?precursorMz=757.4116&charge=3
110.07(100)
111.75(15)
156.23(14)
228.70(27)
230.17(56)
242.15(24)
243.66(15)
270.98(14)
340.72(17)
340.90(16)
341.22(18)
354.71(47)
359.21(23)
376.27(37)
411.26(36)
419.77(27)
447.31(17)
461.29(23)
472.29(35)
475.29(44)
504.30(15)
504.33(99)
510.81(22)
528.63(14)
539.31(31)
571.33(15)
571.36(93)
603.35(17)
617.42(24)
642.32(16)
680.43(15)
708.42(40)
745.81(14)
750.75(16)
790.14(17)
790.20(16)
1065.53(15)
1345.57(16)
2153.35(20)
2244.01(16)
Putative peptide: [TMT6plex]-EIVHLQAGQC[Methylthio]GNQIGAK[TMT6plex] [50%] or [TMT6plex]-EIVHIQAGQC[Methylthio]GNQIGAK[TMT6plex] [50%]
Assigned peaks (best match):
110.07(100) Imm-H
111.75(15) ?
156.23(14) ?
228.70(27) ?
230.17(56) intact tag
242.15(24) internal LQ
243.66(15) ?
270.98(14) ?
340.72(17) ?
340.90(16) ?
341.22(18) ?
354.71(47) b4^2+
359.21(23) b1
376.27(37) y1
411.26(36) b5^2+
419.77(27) ?
447.31(17) y2
461.29(23) ?
472.29(35) b2
475.29(44) b6^2+
504.30(15) ?
504.33(99) y3
510.81(22) b7^2+
528.63(14) ?
539.31(31) b8^2+
571.33(15) ?
571.36(93) b3
603.35(17) b9^2+
617.42(24) y4
642.32(16) ?
680.43(15) a4
708.42(40) b4
745.81(14) ?
750.75(16) ?
790.14(17) ?
790.20(16) ?
1065.53(15) y8
1345.57(16) ?
2153.35(20) ?
2244.01(16) ?

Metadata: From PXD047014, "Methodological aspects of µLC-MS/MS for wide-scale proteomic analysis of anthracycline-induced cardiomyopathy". Organism of origin: Oryctolagus cuniculus. Recorded for this sample: strain: New Zealand White; material: left ventricular myocardium; tmt channels: daunorubicin-treated and saline control, 3 animals each. Protein cleavage by trypsin. The peptide ions were fragmented by HCD; the mass spectrometer was Q Exactive.